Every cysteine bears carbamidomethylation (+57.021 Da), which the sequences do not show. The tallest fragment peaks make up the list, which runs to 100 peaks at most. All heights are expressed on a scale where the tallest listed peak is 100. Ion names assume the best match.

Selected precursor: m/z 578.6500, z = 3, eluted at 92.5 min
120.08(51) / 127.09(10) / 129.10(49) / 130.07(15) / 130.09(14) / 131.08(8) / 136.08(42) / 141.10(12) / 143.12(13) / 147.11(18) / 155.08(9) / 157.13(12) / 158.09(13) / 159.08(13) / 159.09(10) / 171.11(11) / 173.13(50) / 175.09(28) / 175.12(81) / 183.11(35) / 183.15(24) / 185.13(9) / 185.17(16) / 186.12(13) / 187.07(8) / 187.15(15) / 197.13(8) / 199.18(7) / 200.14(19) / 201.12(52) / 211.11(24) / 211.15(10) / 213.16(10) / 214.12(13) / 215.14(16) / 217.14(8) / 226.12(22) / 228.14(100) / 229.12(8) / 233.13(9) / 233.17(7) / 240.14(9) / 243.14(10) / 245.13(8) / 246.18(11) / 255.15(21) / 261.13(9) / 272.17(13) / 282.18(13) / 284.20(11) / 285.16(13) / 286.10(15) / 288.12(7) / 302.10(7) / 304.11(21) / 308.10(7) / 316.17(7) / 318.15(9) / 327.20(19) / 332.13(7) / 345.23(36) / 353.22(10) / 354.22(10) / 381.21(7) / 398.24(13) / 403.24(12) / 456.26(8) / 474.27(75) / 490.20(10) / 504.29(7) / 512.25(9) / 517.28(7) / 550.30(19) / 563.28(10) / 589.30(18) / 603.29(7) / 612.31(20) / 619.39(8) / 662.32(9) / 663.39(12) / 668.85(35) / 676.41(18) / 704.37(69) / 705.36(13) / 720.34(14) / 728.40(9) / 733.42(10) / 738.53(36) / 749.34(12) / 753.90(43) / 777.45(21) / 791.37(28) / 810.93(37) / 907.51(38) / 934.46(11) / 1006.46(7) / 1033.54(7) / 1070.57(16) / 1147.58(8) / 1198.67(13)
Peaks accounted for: -
Best candidate: not identified
Neutral mass: 1732.928 Da

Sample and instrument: The study covers Candidatus Kuenenia stuttgartensis and Candidatus Brocadia sapporoensis. Sample conditions: material: enrichment culture biomass. The peptides result from digestion with trypsin. Instrument and fragmentation method: Q Exactive, HCD.